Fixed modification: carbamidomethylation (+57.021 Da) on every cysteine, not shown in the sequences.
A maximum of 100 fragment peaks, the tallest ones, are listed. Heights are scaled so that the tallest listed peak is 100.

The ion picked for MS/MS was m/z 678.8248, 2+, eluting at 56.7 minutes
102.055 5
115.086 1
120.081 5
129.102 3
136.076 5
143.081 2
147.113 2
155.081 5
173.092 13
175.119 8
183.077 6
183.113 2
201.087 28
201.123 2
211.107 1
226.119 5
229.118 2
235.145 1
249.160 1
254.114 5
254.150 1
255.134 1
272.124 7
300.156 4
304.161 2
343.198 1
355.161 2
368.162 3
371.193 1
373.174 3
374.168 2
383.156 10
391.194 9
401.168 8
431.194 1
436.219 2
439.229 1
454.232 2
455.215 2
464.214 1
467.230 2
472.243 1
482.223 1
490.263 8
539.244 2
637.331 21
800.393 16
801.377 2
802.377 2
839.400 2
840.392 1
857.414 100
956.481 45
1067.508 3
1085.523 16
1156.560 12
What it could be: {"EAAEVGYFVSER": "99%"}
Elemental formula: C60H89N15O21
Precursor mass error: -0.5 ppm
Cleavages seen: 10 of 11
Taxon: Pisum sativum
Residues whose order the peaks leave open: E1-A2
Fragment annotation: a1 at 102.055, int. AA-CO at 115.086, immonium F at 120.081, immonium Y at 136.076, int. AA at 143.081, a2 at 173.092, y1 at 175.119, b2-H2O at 183.077, b2 at 201.087, int. EV-CO at 201.123, int. EV-H2O at 211.107, int. EV at 229.118, b3-H2O at 254.114, b3 at 272.124, int. AEV at 300.156, y2 at 304.161, int. GYF at 368.162, int. AAEV at 371.193, a4 at 373.174, y3-NH3 at 374.168, b4-H2O at 383.156, y3 at 391.194, b4 at 401.168, int. VGYF at 467.230, b5-H2O at 482.223, y4 at 490.263, b6-H2O at 539.244, y5 at 637.331, y6 at 800.393, y7-H2O at 839.400, y7-NH3 at 840.392, y7 at 857.414, y8 at 956.481, y9-H2O at 1067.508, y9 at 1085.523, y10 at 1156.560

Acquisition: Taxonomy: Lathyrus oleraceus. Recorded for this sample: material: chloroplast membrane fraction; extract: sucrose gradient membrane fraction, in-gel tryptic digest. Enzyme: trypsin. Spectrometer: Orbitrap Eclipse.